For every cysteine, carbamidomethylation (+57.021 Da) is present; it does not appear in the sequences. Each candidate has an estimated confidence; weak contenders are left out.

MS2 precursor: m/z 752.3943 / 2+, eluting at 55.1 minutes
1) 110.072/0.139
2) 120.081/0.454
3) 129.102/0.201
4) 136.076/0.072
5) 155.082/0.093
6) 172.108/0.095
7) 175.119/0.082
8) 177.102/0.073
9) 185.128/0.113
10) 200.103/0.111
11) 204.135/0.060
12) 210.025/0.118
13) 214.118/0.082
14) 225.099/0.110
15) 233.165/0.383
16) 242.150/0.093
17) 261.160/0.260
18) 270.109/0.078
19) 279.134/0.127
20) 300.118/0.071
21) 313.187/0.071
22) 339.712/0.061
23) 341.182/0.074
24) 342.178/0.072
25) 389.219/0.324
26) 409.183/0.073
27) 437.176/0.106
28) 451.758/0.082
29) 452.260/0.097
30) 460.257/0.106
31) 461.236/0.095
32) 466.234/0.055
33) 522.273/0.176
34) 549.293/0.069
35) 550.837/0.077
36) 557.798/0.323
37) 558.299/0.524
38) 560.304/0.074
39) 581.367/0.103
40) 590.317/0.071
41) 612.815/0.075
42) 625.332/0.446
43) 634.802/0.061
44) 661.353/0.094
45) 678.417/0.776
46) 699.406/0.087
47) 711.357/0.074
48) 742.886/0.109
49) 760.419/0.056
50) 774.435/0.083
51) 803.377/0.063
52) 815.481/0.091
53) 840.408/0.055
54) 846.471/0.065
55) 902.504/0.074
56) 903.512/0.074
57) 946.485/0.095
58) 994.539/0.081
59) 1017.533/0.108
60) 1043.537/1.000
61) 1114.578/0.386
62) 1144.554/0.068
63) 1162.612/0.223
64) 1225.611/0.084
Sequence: FLQAPGDLTVQEGK picked at isotope +1 [90%]
Theoretical neutral mass: 1501.7777 Da; Intensity explained: 47%; Cleavages seen: 9 of 13; Protein's organism: Homo sapiens; Precursor neutral mass: 1502.774 Da (M+1 peak)
Annotated peaks: 120.081 = imm. F; 129.102 = y1-18; 155.082 = int. PG; 172.108 = int. QA-28; 200.103 = int. QA; 204.135 = y2; 233.165 = a2; 242.150 = int. LQ; 261.160 = b2; 270.109 = int. PGD; 313.187 = int. LQA; 389.219 = b3; 460.257 = b4; 461.236 = y4; 522.273 = y10^2+; 560.304 = y5; 612.815 = y12-18^2+; 661.353 = y6; 742.886 = p-18^2+; 774.435 = y7; 946.485 = y9; 1043.537 = y10; 1114.578 = y11; 1225.611 = y12-17

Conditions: Sample species: Homo sapiens. Experimental condition: material: lung tissue; clinical group: lung adenocarcinoma tumor; method: nanoLC-MS/MS, Q Exactive Plus, data-dependent, label-free. Peptide fragmentation: HCD.